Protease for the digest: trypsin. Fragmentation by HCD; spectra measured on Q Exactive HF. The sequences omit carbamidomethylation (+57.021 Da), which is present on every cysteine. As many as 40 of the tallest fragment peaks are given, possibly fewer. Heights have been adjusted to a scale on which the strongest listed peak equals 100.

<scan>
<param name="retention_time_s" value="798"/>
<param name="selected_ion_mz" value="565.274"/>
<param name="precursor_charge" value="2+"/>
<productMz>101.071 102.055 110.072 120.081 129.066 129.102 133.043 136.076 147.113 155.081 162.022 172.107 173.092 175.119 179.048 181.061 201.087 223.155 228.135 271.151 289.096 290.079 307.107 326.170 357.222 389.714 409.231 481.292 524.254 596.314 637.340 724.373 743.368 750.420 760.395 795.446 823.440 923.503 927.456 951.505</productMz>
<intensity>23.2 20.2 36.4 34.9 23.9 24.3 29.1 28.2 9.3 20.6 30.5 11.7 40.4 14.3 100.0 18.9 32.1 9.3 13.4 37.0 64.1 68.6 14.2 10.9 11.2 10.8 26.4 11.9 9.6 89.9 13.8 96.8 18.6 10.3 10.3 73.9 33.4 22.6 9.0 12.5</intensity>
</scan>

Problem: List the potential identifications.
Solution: GGRPLDQVQC
Est. probability: 0.99

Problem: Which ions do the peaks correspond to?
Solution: 101.071 Q immonium, 133.043 C(cam) immonium, 179.048 y1, 271.151 b3, 289.096 y2-H2O, 290.079 y2-NH3, 307.107 y2, 326.170 PLD internal, 481.292 b5, 596.314 b6, 724.373 b7, 795.446 a8, 823.440 b8, 923.503 a9, 951.505 b9

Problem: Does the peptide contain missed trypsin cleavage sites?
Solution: No.

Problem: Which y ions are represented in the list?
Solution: y1 and y2.

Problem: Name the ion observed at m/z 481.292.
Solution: Peak m/z 481.292 -> b5: the first 5 residues (GGRPL), charge 1+.